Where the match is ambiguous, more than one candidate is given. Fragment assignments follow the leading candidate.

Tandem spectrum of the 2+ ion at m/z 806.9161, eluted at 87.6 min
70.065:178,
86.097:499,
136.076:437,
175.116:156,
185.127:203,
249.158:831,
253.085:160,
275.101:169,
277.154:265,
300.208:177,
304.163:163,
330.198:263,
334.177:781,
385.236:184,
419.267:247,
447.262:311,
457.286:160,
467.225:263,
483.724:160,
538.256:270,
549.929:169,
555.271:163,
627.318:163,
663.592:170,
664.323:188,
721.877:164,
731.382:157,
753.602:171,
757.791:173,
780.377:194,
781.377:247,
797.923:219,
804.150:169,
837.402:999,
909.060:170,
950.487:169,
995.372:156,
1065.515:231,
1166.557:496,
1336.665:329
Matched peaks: {"175.12": "y1+", "304.16": "y2+", "467.23": "y3+", "538.26": "y4+", "780.38": "y6+", "837.40": "y7+", "950.49": "y8+", "1065.52": "y9+", "1166.56": "y10+", "1336.67": "y12+", "277.15": "b2+", "334.18": "b3+", "447.26": "b4+", "249.16": "a2+", "797.92": "p-H2O++", "185.13": "int. LA", "86.10": "L/I immonium", "136.08": "Y immonium"}
Top hit: LYGLTDLGELAYER [99%]
Modified residues: none
Calculated monoisotopic mass: 1611.8144 Da
Bond coverage: 11 of 13
Source protein: Transcriptional regulator (HFX_1482, I3R4N0)
Position in protein: 72-85
Organism: Haloferax mediterranei
Observed mass: 1611.818 Da
Residues the ladder does not order: L1-Y2, E9-L10

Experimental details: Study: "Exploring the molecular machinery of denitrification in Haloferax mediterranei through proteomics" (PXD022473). The sample was prepared from Haloferax mediterranei ATCC 33500. Recorded for this sample: strain: R-4 (ATCC 33500); material: membrane fraction (detergent micelles); genotype: wild type; treatment: anaerobic with 50 mM nitrate (denitrifying); time: 6 days anaerobic incubation; medium: 20% salt water with 0.5% yeast extract; extract: Triton X-100 solubilised membrane proteins; method: reversed-phase peptide LC, positive ESI QTOF, Auto MS/MS. Digestion was done with trypsin. Method used for fragmentation: CID.